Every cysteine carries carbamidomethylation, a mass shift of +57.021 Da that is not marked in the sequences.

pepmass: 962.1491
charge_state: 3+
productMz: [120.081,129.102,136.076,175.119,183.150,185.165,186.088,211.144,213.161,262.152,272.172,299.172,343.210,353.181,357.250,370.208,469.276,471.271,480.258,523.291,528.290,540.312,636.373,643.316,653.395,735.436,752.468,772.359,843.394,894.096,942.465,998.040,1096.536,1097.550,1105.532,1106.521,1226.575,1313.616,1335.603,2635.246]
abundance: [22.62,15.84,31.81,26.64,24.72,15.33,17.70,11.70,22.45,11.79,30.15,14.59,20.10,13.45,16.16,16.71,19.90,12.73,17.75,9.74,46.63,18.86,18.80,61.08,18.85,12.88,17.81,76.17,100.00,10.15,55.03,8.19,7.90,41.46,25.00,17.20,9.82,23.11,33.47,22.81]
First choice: LANAVALVADASDQPITEYVAEN[Deamidated]GGAAPR
Assignment confidence: 99%
Not ruled out: -
PTMs: deamidation on N23
Formula: C124H198N34O45
Precursor mass error: +0.2 ppm
Cleavages seen: 17 of 28
Protein's organism: Trypanosoma brucei
Measured neutral mass: 2883.425 Da
Fragment matches: 136.076 [immonium Y], 175.119 [y1], 183.150 [int PI-CO], 185.165 [int LV-CO], 186.088 [int AN], 211.144 [int PI], 213.161 [int LV], 272.172 [y2], 299.172 [b3], 343.210 [y3], 353.181 [b4-NH3], 370.208 [b4], 469.276 [b5], 471.271 [y5], 523.291 [b6-NH3], 528.290 [y6], 540.312 [b6], 636.373 [b7-NH3], 643.316 [y7], 653.395 [b7], 735.436 [b8-NH3], 752.468 [b8], 772.359 [y8], 843.394 [y9], 942.465 [y10], 1105.532 [y11], 1335.603 [y13]

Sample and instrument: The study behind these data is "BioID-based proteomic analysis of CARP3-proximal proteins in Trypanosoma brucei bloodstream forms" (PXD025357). Sample from Trypanosoma brucei. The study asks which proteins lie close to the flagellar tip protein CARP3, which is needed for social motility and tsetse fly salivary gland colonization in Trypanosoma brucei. The sample: material: cells; time: bloodstream form. The protease here was trypsin. MS instrument: Q Exactive. These are deconvoluted peaks, so an ion of higher charge, the precursor included, can appear at its 1+ m/z.